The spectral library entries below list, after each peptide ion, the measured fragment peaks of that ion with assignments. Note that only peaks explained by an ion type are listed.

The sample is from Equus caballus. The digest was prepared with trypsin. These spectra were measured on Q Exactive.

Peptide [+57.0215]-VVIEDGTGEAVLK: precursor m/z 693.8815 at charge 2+
129.10 [100] a1
130.09 [5] y1-17
147.11 [9] y1
157.10 [3] b1
185.17 [3] internal VI-28
213.16 [1] internal VI
215.14 [2] internal IE-28
228.17 [66] a2
243.13 [2] internal IE
256.17 [26] b2
258.11 [2] internal GEA
260.20 [5] y2
359.27 [2] y3
369.25 [3] b3
430.30 [5] y4
616.37 [3] y6
774.44 [6] y8
889.46 [5] y9
1018.50 [6] y10
1131.59 [13] y11
1230.66 [2] y12
Certainty: fairly high

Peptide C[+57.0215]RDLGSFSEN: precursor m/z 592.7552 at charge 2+
102.06 [23] immonium E
120.08 [100] immonium F
133.06 [97] y1
244.09 [34] y2-18
262.10 [7] y2
300.11 [4] b2-17
317.14 [8] b2
432.17 [17] b3
545.25 [7] b4
602.27 [17] b5
661.31 [12] a6
671.29 [13] b6-18
689.30 [35] b6
808.38 [38] a7
836.37 [20] b7
895.41 [14] a8
905.39 [15] b8-18
923.41 [16] b8
1024.45 [21] a9
1052.44 [11] b9
Certainty: high